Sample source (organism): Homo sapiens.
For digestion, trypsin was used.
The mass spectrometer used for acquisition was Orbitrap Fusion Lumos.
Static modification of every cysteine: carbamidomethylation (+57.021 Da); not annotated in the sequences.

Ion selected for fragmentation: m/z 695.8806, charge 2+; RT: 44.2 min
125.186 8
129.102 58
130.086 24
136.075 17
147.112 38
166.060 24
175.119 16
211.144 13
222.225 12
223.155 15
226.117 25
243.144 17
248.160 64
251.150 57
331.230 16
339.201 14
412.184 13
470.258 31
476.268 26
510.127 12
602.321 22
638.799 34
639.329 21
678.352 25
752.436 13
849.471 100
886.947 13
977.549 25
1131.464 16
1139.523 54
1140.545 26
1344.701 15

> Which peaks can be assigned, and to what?
y1 = 147.112, y2 = 248.160, y4 = 476.268, y5 = 639.329, y7 = 849.471, y8 = 977.549, b7 = 752.436, y1-H2O = 129.102, y1-NH3 = 130.086, imm Y = 136.075

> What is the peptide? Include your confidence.
ADLNKPLYIDTK, confident, 99%

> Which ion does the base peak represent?
m/z 849.471 is due to y7, that is, the last 7 residues (PLYIDTK), charge 1+.